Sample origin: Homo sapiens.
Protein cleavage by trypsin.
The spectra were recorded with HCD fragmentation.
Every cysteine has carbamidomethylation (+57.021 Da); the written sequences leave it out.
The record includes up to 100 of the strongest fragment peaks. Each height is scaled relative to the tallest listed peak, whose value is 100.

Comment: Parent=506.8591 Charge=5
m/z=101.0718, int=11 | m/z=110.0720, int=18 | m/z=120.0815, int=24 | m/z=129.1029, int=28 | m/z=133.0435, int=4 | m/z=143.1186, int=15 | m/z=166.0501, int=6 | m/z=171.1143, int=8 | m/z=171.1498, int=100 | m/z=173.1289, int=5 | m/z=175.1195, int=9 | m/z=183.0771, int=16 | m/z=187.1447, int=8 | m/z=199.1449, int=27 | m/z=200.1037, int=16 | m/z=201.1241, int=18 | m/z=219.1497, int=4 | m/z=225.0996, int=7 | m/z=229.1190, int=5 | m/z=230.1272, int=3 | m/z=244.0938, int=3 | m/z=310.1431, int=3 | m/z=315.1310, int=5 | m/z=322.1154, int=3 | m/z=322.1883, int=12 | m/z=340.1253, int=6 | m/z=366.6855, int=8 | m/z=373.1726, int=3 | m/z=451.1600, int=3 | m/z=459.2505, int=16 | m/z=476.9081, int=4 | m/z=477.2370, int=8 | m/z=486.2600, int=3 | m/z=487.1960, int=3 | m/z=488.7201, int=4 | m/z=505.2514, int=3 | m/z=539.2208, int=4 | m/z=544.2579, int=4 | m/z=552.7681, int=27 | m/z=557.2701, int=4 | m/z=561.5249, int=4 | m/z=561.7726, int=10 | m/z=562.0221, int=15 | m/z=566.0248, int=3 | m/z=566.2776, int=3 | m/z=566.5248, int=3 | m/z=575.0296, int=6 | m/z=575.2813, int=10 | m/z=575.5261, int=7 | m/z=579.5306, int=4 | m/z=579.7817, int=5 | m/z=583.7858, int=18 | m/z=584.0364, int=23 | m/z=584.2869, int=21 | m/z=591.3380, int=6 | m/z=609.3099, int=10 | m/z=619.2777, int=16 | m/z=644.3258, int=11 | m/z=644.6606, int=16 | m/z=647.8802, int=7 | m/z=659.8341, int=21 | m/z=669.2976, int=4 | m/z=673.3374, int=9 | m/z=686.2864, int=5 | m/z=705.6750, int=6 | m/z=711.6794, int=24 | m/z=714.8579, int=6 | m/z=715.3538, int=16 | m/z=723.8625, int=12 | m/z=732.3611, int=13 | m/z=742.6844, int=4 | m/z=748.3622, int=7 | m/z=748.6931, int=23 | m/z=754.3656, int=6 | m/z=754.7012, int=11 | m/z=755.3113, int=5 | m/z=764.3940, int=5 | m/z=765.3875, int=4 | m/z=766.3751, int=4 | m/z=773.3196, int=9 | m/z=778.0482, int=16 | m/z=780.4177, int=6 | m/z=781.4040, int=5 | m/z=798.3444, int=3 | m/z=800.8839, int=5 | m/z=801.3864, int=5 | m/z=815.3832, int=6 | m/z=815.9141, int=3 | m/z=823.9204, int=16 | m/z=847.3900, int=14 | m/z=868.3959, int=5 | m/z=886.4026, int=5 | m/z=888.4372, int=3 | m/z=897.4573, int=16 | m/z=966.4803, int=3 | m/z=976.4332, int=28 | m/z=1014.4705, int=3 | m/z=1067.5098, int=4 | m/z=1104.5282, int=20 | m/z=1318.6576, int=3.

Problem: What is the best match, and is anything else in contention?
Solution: VVAQDSHFSIQTIKEDLCHFR
Confidence: secure, 99%

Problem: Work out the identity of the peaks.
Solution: 171.1498 -> a2, 976.4332 -> y7, 552.7681 -> y8++, 199.1449 -> b2, 711.6794 -> y17+++, 120.0815 -> immonium F, 659.8341 -> y10++, 1104.5282 -> y8, 110.0720 -> immonium H, 201.1241 -> int(SI), 823.9204 -> y13++, 644.6606 -> y15+++ M+1, 459.2505 -> y3, 200.1037 -> int(AQ), 715.3538 -> y11-NH3++, 619.2777 -> y4, 897.4573 -> y14++, 778.0482 -> y19+++, 143.1186 -> int(VA-CO), 847.3900 -> y6, 732.3611 -> y5, 723.8625 -> y11++, 322.1883 -> y2, 101.0718 -> immonium Q, 644.3258 -> y15+++, 754.7012 -> y18+++ M+1, 609.3099 -> y9++, 175.1195 -> y1, 673.3374 -> y16+++, 171.1143 -> int(VA), 366.6855 -> y5++, 225.0996 -> int(SH), 340.1253 -> int(DSH), 754.3656 -> y18+++, 714.8579 -> y11-H2O++, 315.1310 -> int(AQD), 229.1190 -> int(DL), 173.1289 -> int(SI-CO), 488.7201 -> y7++, 1067.5098 -> b10-NH3, 544.2579 -> y8-NH3++, 133.0435 -> immonium C(cam), 322.1154 -> int(DSH-H2O), 373.1726 -> int(KED), 1318.6576 -> y10, 244.0938 -> int(QD), 230.1272 -> y3++, 310.1431 -> y4++, 487.1960 -> int(DSHF), 486.2600 -> int(IKED)